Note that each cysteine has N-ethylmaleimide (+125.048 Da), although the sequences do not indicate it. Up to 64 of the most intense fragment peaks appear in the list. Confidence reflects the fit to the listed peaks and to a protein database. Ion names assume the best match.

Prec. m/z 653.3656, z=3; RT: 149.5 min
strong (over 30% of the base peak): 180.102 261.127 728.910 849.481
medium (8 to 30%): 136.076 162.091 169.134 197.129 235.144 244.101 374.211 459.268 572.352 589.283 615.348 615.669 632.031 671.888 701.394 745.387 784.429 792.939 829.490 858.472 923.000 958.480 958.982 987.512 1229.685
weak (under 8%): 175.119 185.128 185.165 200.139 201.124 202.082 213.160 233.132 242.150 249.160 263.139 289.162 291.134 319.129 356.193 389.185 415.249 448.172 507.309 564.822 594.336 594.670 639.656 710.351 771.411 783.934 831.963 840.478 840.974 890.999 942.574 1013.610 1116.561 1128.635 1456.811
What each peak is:
175.12	y1 +R
289.16	y2 +N
459.27	y4 +GI
572.35	y5 +I
701.39	y6 +E
829.49	y7 +K
415.25	y7++
942.57	y8 +L
1013.61	y9 +A
507.31	y9++
1128.64	y10 +D
564.82	y10++
1229.69	y11 +T
615.35	y11++
671.89	y12++ +L
1456.81	y13 +N
728.91	y13++
792.94	y14++ +Q
849.48	y15++ +L
923.00	y16++ +M[+15.9949]
615.67	y16+++
261.13	b2 +IM[+15.9949]
374.21	b3 +L
783.93	y14-H2O++
784.43	y14-NH3++
840.48	y15-H2O++
840.97	y15-NH3++
891.00	y16-CH4SO++
197.13	b2-CH4SO
233.13	a2
632.03	p-CH4SO+++
185.13	internal AL
242.15	internal LQ
356.19	internal LQN
389.19	internal M[+15.9949]LQ
Call: IM[+15.9949]LQNLTDALKEIGINR
Chance of being right: 0.99
PTMs: oxidation on M2
Formula: C84H148N24O27S
Monoisotopic mass: 1957.0666 Da
Mass error: +4.2 ppm
Backbone bonds with an ion: 15 of 16
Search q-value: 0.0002
Protein's organism: Drosophila melanogaster
Residues the ladder does not order: G14-I15

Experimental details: The sample analysed here came from Drosophila melanogaster. Recorded for this sample: strain: S2R+; material: cells; silac mix: Hakai knockdown (heavy) vs lacZ control knockdown (light), forward. The proteins had been digested by trypsin. Which instrument and fragmentation? Q Exactive Plus and HCD.